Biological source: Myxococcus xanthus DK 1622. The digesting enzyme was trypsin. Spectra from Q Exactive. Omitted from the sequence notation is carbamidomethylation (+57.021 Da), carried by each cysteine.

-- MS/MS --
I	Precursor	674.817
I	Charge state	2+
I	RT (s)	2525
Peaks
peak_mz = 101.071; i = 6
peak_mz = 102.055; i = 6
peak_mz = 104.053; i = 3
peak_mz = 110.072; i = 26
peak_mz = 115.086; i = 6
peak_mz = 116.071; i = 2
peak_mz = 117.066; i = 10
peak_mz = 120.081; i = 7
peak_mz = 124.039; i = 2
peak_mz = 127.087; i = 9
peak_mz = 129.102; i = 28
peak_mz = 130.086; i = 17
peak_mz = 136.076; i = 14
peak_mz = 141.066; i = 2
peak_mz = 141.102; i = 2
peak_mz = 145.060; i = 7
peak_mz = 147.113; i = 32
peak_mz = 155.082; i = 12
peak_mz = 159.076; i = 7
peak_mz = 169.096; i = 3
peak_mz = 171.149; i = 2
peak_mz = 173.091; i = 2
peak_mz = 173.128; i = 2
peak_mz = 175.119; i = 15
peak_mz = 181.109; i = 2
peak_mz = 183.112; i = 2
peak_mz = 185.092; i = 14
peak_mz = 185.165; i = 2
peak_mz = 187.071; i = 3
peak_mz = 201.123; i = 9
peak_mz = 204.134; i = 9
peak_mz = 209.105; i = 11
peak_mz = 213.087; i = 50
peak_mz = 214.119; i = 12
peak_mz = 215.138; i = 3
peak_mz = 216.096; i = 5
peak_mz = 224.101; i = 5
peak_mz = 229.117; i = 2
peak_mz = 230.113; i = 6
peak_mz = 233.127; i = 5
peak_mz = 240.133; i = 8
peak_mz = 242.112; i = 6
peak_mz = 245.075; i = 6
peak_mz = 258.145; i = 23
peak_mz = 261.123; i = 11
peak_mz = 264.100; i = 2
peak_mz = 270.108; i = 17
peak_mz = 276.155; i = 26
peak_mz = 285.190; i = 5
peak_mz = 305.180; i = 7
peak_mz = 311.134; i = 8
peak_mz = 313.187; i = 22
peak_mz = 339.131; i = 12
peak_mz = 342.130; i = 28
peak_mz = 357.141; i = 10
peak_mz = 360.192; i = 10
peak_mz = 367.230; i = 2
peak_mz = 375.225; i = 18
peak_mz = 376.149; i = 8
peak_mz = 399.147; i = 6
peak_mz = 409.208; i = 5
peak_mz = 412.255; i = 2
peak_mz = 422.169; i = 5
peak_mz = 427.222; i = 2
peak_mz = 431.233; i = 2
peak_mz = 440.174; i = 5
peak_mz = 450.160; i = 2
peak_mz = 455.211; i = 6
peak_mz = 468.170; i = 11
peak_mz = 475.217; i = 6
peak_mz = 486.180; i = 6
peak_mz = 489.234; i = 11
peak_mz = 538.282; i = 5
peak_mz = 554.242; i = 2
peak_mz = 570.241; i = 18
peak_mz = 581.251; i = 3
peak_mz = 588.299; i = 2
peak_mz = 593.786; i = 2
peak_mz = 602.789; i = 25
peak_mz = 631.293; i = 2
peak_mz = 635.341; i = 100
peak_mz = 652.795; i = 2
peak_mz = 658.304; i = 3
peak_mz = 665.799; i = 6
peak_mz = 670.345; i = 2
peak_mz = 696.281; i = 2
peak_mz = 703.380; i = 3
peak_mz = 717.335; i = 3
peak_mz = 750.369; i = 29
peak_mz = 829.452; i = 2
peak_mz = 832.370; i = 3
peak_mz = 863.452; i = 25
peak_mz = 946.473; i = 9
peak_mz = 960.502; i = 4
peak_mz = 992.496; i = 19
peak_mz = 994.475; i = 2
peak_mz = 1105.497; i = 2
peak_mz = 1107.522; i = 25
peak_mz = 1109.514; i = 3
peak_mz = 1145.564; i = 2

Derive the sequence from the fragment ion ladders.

The precursor ion at m/z 674.817 carries charge 2+, so its neutral mass is 1347.619 Da.

With water plus a proton (19.018) as the starting point, the y ladder from the C-terminus reads:
y1 147.113: +128.095 = K
y2 276.155: +129.042 = E
y3 375.225: +99.070 = V
y4 538.282: +163.057 = Y
y5 635.341: +97.059 = P
y6 750.369: +115.028 = D
y7 863.452: +113.083 = L/I
y8 992.496: +129.044 = E
y9 1107.522: +115.026 = D
Last y -> MH+ (whole peptide): 241.10 = residues not identified by this step

b ions, from the N-terminus, starting at a proton (1.007):
b2 145.060: +144.053 = a gap that fits G + S (order open)
b3 242.112: +97.052 = P
b4 357.141: +115.029 = D
b5 486.180: +129.039 = E

Reading, N- to C-terminus: [144.053 Da]PDELDPYVEK (unresolved stretches are given as masses). L stands for leucine or isoleucine, which have the same mass.

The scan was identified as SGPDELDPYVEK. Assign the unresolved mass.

144.053 Da is SG, whose residues add up to 144.053.
Calculated mass 1347.619 Da; observed 1347.619 Da.

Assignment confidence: firm, 99%
Explained peaks:
y1: 147.113
y2: 276.155
y3: 375.225
y4: 538.282
y5: 635.341
y6: 750.369
y7: 863.452
y8: 992.496
y9: 1107.522
y10²⁺: 602.789
y11²⁺: 631.293
b2: 145.060
b3: 242.112
b4: 357.141
b5: 486.180
y1-H2O: 129.102
y1-NH3: 130.086
y2-H2O: 258.145
y10-H2O²⁺: 593.786
b3-H2O: 224.101
b4-H2O: 339.131
b5-H2O: 468.170
b6-H2O: 581.251
b7-H2O: 696.281
a2: 117.066
a3: 214.119
internal GP-CO: 127.087
internal GP: 155.082
internal PD-CO: 185.092
internal LD-CO: 201.123
internal PD: 213.087
internal LD: 229.117
internal PY-CO: 233.127
internal DE: 245.075
internal PY: 261.123
internal GPD: 270.108
internal PDE: 342.130
internal PYV: 360.192
internal DPY: 376.149
internal PDEL: 455.211
internal DPYV: 475.217
internal LDPY: 489.234
internal PDELD: 570.241
E immonium: 102.055
Y immonium: 136.076